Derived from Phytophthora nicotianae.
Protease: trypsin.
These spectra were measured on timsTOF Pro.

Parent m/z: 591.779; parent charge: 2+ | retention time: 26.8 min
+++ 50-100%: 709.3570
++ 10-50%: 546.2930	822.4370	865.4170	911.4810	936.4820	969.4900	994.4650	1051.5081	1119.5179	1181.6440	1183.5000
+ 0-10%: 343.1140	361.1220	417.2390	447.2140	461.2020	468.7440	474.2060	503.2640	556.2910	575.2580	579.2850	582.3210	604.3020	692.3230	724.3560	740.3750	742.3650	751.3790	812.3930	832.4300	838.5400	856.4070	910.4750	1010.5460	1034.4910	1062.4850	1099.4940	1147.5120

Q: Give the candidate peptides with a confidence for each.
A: MDNLYEELR
Certainty: 99%

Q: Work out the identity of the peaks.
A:
mz,ion
417.2390,y(3)
546.2930,y(4)
709.3570,y(5)
822.4370,y(6)
936.4820,y(7)
468.7440,y(7)++
1051.5081,y(8)
361.1220,b(3)
474.2060,b(4)
692.3230,y(5)-NH3
1034.4910,y(8)-NH3

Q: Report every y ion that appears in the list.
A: y3, y4, y5, y6, y7 and y8.

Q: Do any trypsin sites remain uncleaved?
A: The peptide contains none.

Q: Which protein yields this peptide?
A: AP-2 complex subunit alpha (AM588_10003285, W2JM12), residues 575 to 583 (other genes whose proteins hold it: 1).

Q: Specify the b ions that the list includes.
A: b3 and b4.